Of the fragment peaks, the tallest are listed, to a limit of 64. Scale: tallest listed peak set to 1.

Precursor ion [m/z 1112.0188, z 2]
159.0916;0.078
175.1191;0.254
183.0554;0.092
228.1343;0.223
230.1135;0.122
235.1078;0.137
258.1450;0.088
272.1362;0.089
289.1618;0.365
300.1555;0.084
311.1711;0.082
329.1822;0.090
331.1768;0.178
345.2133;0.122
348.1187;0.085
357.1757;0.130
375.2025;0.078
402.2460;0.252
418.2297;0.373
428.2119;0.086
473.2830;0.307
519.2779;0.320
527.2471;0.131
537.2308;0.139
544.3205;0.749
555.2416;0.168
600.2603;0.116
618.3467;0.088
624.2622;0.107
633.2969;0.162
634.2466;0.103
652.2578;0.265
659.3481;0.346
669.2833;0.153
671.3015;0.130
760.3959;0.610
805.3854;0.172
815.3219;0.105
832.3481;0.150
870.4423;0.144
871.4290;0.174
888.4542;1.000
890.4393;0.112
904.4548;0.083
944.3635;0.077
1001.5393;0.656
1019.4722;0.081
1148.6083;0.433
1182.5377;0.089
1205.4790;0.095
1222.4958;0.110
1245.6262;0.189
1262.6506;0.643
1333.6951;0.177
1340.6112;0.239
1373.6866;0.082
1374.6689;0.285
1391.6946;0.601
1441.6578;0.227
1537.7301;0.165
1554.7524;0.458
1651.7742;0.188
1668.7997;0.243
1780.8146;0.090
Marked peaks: y1 175.1191, int IN 228.1343, int QT 230.1135, b3 258.1450, y2-NH3 272.1362, y2 289.1618, int NFI 375.2025, y3 402.2460, y4 473.2830, a6 527.2471, b6-H2O 537.2308, y5 544.3205, b6 555.2416, b7-NH3 652.2578, y6 659.3481, b7 669.2833, y7 760.3959, b8-NH3 815.3219, b8 832.3481, y8-H2O 870.4423, y8-NH3 871.4290, y8 888.4542, b9-NH3 944.3635, y9 1001.5393, y10 1148.6083, b11-NH3 1205.4790, b11 1222.4958, y11-NH3 1245.6262, y11 1262.6506, y12-H2O 1373.6866, y12-NH3 1374.6689, y12 1391.6946, y13-NH3 1537.7301, y13 1554.7524, y14-NH3 1651.7742, y14 1668.7997, y15-NH3 1780.8146
Top candidate: SGLN(-17.03)AENYENFIQTDAAINR 70%
Neutral mass: 2222.023 Da

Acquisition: Digested with trypsin. Recorded with HCD fragmentation (instrument: Q Exactive HF).